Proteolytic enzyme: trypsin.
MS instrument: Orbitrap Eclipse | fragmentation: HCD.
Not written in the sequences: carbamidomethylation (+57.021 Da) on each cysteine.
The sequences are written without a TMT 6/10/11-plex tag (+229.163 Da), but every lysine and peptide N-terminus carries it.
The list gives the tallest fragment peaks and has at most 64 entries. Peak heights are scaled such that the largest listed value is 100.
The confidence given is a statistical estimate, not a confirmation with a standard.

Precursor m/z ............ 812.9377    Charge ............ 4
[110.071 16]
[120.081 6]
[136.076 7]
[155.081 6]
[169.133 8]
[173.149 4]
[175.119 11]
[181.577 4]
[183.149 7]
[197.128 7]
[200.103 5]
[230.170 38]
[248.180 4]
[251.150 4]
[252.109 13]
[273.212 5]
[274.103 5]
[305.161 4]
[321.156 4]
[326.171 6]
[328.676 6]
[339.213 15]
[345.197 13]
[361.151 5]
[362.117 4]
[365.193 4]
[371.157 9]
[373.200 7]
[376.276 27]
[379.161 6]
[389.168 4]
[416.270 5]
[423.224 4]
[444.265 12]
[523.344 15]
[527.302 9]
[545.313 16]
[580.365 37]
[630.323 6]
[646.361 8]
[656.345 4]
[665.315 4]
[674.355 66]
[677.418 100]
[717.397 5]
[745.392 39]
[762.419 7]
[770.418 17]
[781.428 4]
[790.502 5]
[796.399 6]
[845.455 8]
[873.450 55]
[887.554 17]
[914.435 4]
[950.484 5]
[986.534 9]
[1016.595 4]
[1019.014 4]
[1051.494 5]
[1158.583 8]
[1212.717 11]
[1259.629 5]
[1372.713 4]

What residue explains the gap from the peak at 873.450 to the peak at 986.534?
They sit 113.084 apart, and that matches leucine or isoleucine (L/I) (residue mass 113.084).

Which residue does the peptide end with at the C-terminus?
It is lysine (K).

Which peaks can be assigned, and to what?
677.418	y4
674.355	b4
873.450	b6
745.392	b5
230.170	tag ion
580.365	y3
376.276	y1
887.554	y6
110.071	imm. H
545.313	b3
339.213	y4++
523.344	y2
252.109	internal HN
345.197	b1
444.265	b2
1212.717	y9
986.534	b7
527.302	b3-H2O
169.133	internal PV-CO
845.455	a6
1158.583	b9
646.361	a4
136.076	imm. Y
197.128	internal PV
155.081	internal PG
326.171	internal PVE
120.081	imm. F
950.484	b15++
200.103	internal AQ
274.103	internal GDT
416.270	a2
1259.629	b10
790.502	y5
717.397	a5
423.224	internal PVEP
1372.713	b11
365.193	internal LHN
389.168	internal HNH
1019.014	b16++
656.345	b4-H2O
1016.595	y7
251.150	internal LH

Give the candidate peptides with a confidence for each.
1) DVTEAQIGDTLYLHNHPVEPLPGFK [secure]

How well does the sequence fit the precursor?
The expected m/z is 812.9394, making the error -2.0 ppm.

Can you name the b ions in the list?
b1, b2, b3, b4, b5, b6, b7, b9, b10, b11, b15 and b16.